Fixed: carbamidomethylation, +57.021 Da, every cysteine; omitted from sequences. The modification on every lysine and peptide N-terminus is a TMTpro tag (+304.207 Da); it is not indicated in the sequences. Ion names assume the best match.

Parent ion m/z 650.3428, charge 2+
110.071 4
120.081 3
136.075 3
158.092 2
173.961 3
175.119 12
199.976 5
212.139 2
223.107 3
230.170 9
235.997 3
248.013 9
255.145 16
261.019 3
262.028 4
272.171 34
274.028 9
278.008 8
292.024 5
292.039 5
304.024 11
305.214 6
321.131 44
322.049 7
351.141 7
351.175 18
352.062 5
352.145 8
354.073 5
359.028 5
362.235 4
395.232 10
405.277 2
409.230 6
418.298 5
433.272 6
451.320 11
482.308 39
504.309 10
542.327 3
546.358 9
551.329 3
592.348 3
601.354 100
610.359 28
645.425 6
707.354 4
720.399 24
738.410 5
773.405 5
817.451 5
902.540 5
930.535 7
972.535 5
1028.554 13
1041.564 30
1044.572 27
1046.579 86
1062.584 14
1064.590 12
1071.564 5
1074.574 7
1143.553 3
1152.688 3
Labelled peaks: 175.119 is y(1) +R, 272.171 is y(2) +P, 482.308 is y(4) +PI, 362.235 is b(1) +G, 433.272 is b(2) +A, 504.309 is b(3) +A, 158.092 is y(1)-NH3, 255.145 is y(2)-NH3, 551.329 is y(5)-H3PO4, 720.399 is b(5)-H3PO4, 817.451 is b(6)-H3PO4, 930.535 is b(7)-H3PO4, 405.277 is a(2), 601.354 is prec-H3PO4(2+), 120.081 is immonium F, 305.214 is whole tag
Suggested sequence: GAAFS[Phospho]PIPR (prob. 0.99)
Mods: phosphorylation on S5; Calculated mass: 1298.6709 Da; Mass error: +0.1 ppm; Bond coverage: 6 of 8; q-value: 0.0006; Observed mass: 1298.671 Da; Residues whose order the peaks leave open: F4-S5, P6-I7

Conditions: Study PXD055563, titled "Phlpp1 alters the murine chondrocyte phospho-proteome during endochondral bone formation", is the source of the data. Sample organism: Mus musculus. Experimental condition: material: chondrocytes; extract: phosphopeptide enriched (Fe-NTA); fraction: 11. The protein sample was treated with trypsin for digestion. Data acquired on Orbitrap Fusion Lumos.